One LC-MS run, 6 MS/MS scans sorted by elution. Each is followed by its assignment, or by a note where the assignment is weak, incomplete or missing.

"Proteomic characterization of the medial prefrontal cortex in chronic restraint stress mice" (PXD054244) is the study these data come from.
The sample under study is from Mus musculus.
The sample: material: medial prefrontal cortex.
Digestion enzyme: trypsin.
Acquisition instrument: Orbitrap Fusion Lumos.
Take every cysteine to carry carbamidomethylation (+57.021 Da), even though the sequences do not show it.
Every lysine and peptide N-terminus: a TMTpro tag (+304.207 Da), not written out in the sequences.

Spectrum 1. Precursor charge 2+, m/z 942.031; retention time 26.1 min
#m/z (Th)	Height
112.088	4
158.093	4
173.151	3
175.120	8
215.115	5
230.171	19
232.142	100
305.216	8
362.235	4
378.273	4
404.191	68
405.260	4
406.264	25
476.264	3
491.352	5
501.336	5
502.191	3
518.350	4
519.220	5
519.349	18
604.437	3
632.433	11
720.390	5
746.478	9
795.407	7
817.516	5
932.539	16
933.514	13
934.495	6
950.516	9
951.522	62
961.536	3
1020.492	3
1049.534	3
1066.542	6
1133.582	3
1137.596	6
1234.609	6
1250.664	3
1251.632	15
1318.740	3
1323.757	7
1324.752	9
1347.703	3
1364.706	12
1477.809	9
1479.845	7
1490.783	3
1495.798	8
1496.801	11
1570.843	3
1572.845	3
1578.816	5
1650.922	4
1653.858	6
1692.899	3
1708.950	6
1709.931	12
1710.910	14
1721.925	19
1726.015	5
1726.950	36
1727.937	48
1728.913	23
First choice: TIINADKDGDGR (secure)
Share of listed intensity explained: 61%; Precursor neutral mass: 1882.047 Da; Order taken from the database: G9-D10
Peak assignments: 112.088 [immonium R-NH3] | 158.093 [y(1)-NH3+] | 175.120 [y(1)+] | 215.115 [y(2)-NH3+] | 232.142 [y(2)+] | 305.216 [cleaved tag] | 378.273 [a(1)+] | 404.191 [y(4)+] | 406.264 [b(1)+] | 476.264 [y(6)++] | 491.352 [a(2)+] | 501.336 [b(2)-H2O+] | 502.191 [y(5)-NH3+] | 519.220 [y(5)+] | 519.349 [b(2)+] | 604.437 [a(3)+] | 632.433 [b(3)+] | 720.390 [DKDG internal] | 746.478 [b(4)+] | 817.516 [b(5)+] | 932.539 [b(6)+] | 933.514 [parent-NH3++] | 934.495 [y(6)-NH3+] | 951.522 [y(6)+] | 1049.534 [y(7)-NH3+] | 1066.542 [y(7)+] | 1137.596 [y(8)+] | 1234.609 [y(9)-NH3+] | 1251.632 [y(9)+] | 1347.703 [y(10)-NH3+] | 1364.706 [y(10)+] | 1477.809 [y(11)+] | 1708.950 [b(11)+]

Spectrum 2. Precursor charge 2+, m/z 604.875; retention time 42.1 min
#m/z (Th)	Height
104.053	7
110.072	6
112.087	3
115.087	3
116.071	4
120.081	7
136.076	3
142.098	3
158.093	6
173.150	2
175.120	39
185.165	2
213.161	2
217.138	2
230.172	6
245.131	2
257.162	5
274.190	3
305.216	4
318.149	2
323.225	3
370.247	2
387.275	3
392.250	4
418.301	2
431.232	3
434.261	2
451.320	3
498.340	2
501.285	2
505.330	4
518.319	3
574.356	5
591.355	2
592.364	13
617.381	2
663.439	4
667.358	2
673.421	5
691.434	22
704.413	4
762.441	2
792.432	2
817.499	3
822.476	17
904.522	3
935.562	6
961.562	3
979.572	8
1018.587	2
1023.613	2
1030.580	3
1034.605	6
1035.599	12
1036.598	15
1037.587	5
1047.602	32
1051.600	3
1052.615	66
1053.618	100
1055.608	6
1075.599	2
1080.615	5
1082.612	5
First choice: SLSVMLVR (secure)
Share of listed intensity explained: 33%; Precursor neutral mass: 1207.735 Da; Order taken from the database: none
Peak assignments: 104.053 [immonium M] | 112.087 [immonium R-NH3] | 158.093 [y(1)-NH3+] | 175.120 [y(1)+] | 257.162 [y(2)-NH3+] | 274.190 [y(2)+] | 305.216 [cleaved tag] | 318.149 [SVM internal] | 370.247 [y(3)-NH3+] | 387.275 [y(3)+] | 392.250 [b(1)+] | 431.232 [LSVM internal] | 501.285 [y(4)-NH3+] | 505.330 [b(2)+] | 518.319 [y(4)+] | 574.356 [b(3)-H2O+] | 592.364 [b(3)+] | 617.381 [y(5)+] | 663.439 [a(4)+] | 673.421 [b(4)-H2O+] | 691.434 [b(4)+] | 704.413 [y(6)+] | 817.499 [y(7)+] | 822.476 [b(5)+] | 935.562 [b(6)+]

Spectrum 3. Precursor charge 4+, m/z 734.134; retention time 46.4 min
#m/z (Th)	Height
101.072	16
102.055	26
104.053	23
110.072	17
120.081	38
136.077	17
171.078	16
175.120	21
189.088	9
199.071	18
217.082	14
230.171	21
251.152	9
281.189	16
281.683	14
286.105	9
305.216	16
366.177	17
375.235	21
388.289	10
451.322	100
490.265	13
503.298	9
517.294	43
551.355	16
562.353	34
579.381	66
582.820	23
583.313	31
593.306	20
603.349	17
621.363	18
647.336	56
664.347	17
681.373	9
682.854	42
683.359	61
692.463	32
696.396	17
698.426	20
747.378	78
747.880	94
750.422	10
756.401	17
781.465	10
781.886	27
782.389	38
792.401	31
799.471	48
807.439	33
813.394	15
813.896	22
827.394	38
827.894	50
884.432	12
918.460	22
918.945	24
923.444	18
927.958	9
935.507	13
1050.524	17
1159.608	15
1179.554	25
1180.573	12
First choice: FVFTPHMEAECLSESTALQK (secure)
Share of listed intensity explained: 61%; Precursor neutral mass: 2932.507 Da; Order taken from the database: F1-V2, P5-H6, L12-A17
Peak assignments: 101.072 [immonium Q] | 102.055 [immonium E] | 104.053 [immonium M] | 110.072 [immonium H] | 120.081 [immonium F] | 171.078 [ST-H2O internal] | 189.088 [ST internal] | 199.071 [SE-H2O internal] | 217.082 [SE internal] | 281.683 [y(2)-NH3++] | 305.216 [cleaved tag] | 451.322 [y(1)+] | 517.294 [b(6)++] | 551.355 [b(2)+] | 562.353 [y(2)-NH3+] | 579.381 [y(2)+] | 582.820 [b(7)++] | 647.336 [b(8)++] | 682.854 [b(9)++] | 683.359 [b(9)++ iso1] | 692.463 [y(3)+] | 698.426 [b(3)+] | 747.378 [b(10)++] | 747.880 [b(10)++ iso1] | 781.465 [b(4)-H2O+] | 799.471 [b(4)+] | 827.394 [b(11)++] | 827.894 [b(11)++ iso1]

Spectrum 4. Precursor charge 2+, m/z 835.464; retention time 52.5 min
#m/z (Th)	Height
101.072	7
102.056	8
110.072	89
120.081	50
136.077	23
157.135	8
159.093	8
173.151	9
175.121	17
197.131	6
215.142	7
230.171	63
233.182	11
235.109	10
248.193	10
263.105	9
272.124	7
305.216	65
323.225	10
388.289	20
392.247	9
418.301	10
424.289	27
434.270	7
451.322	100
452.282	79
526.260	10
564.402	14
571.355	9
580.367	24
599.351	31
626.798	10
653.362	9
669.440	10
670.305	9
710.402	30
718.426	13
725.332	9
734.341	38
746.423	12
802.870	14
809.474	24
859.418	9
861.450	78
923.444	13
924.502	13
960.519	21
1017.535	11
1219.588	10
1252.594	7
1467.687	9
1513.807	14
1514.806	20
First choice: GHGPGPGPEEK (favoured); alternatively FFFDVGSNK selected as M+1 (outside chance)
Precursor neutral mass: 1668.913 Da
Peak assignments (best match): 110.072 [immonium H] | 451.322 [y(1)+] | 580.367 [y(2)+] | 653.362 [b(4)+] | 710.402 [b(5)+] | 960.519 [y(6)+] | 1017.535 [y(7)+] | 1219.588 [b(10)+]

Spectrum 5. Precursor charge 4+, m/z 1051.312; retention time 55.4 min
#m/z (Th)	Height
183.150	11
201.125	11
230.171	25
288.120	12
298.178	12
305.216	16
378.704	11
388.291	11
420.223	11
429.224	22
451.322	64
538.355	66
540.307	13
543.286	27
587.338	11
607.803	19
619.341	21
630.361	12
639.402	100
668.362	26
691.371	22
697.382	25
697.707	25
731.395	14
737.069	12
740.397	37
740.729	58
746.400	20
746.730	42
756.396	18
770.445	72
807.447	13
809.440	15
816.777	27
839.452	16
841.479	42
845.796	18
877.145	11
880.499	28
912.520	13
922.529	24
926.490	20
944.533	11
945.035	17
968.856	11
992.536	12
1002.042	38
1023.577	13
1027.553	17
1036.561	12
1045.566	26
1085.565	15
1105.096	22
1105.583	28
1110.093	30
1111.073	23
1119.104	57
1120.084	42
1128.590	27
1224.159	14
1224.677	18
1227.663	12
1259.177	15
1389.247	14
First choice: GQEHTIDELKQDSFPISLEQAVTDAAMTSK (secure)
Share of listed intensity explained: 68%; Precursor neutral mass: 4201.219 Da; Order taken from the database: G1-E3, I6-D7, L9-K10, P15-I16, S17-Q20
Peak assignments: 201.125 [IS internal] | 288.120 [TDA internal] | 298.178 [PIS internal] | 305.216 [cleaved tag] | 378.704 [b(4)++] | 420.223 [b(5)-H2O++] | 429.224 [b(5)++] | 451.322 [y(1)+] | 538.355 [y(2)+] | 540.307 [PISLE internal] | 543.286 [b(7)++] | 587.338 [b(10)+++] | 607.803 [b(8)++] | 619.341 [b(3)+] | 639.402 [y(3)+] | 668.362 [b(12)+++] | 697.382 [b(13)+++] | 746.400 [b(14)+++] | 746.730 [b(14)+++ iso1] | 756.396 [b(4)+] | 770.445 [y(4)+] | 839.452 [b(5)-H2O+] | 841.479 [y(5)+] | 880.499 [b(10)++] | 912.520 [y(6)+] | 926.490 [y(15)-NH3++] | 944.533 [b(11)++] | 945.035 [b(11)++ iso1] | 968.856 [b(20)+++] | 992.536 [b(21)+++] | 1002.042 [b(12)++] | 1027.553 [y(7)+] | 1036.561 [b(13)-H2O++] | 1045.566 [b(13)++] | 1085.565 [b(7)+] | 1110.093 [b(14)-H2O++] | 1119.104 [b(14)++] | 1128.590 [y(8)+] | 1224.159 [b(16)++] | 1227.663 [y(9)+] | 1259.177 [b(17)-NH3++]

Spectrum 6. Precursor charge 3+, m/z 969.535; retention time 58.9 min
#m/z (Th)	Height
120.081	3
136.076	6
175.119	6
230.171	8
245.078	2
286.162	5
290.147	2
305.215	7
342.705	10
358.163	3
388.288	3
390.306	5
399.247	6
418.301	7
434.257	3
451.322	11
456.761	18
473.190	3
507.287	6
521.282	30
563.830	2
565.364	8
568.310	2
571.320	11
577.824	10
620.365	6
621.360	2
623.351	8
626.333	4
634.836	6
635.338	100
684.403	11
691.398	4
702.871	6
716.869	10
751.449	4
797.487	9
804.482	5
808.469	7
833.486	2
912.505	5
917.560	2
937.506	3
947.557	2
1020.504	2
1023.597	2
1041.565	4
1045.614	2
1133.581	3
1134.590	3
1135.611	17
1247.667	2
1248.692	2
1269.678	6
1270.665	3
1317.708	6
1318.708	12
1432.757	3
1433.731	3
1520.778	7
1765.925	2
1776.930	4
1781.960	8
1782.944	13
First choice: EHLIDELDYILLPTEGWNK (secure)
Share of listed intensity explained: 66%; Precursor neutral mass: 2905.583 Da; Order taken from the database: P13-T14
Peak assignments: 136.076 [immonium Y] | 245.078 [DE internal] | 286.162 [b(2)++] | 305.215 [cleaved tag] | 342.705 [b(3)++] | 358.163 [IDE internal] | 399.247 [b(4)++] | 434.257 [b(1)+] | 451.322 [y(1)+] | 456.761 [b(5)++] | 473.190 [DELD internal] | 521.282 [b(6)++] | 565.364 [y(2)+] | 568.310 [y(7)++] | 571.320 [b(2)+] | 577.824 [b(7)++] | 626.333 [b(8)-H2O++] | 635.338 [b(8)++] | 684.403 [b(3)+] | 716.869 [b(9)++] | 751.449 [y(3)+] | 797.487 [b(4)+] | 808.469 [y(4)+] | 912.505 [b(5)+] | 937.506 [y(5)+] | 1041.565 [b(6)+] | 1135.611 [y(7)+] | 1248.692 [y(8)+] | 1269.678 [b(8)+]